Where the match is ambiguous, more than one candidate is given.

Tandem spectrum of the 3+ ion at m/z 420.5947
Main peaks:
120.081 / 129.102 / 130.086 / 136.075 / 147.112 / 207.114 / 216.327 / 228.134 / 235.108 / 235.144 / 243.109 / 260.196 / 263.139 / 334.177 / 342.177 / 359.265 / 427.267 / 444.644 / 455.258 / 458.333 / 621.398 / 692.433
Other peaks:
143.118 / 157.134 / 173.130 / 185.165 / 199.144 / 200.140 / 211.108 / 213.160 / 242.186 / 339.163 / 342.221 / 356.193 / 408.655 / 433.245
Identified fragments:
mz,ion
129.102,y1-H2O
130.086,y1-NH3
136.075,Y immonium
147.112,y1
185.165,internal VL-CO
199.144,internal VV
200.140,a2
207.114,internal AY-CO
211.108,b2-NH3
213.160,internal VL
228.134,b2
235.108,internal AY
235.144,internal YV-CO
242.186,y2-H2O
243.109,internal QN
260.196,y2
263.139,internal YV
334.177,internal AYV
342.177,b3
356.193,internal QNL
359.265,y3
427.267,a4
433.245,internal AYVV
455.258,b4
458.333,y4
621.398,y5
692.433,y6
Interpretation: VQNLLAYVVLK, very strong, 99%
Modifications: none
Elemental formula: C60H102N14O15
Error: -2.1 ppm
Matched intensity: 89%
Bonds covered: 9 of 10
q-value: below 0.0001
Source protein: D-alanine--D-alanyl carrier protein ligase (dltA, Q53526)
Location: 446-456
Measured neutral mass: 1258.762 Da
Order not shown by the fragments: V1-Q2

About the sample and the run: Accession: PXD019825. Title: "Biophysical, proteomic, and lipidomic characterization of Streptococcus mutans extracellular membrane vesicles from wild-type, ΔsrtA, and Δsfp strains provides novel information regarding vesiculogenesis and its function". Sample organism: Streptococcus mutans serotype C. Conditions of this sample: material: cytoplasmic membrane; medium: Terleckyj defined medium; genotype: srtA deletion. Digestion: trypsin. MS used: Q Exactive HF.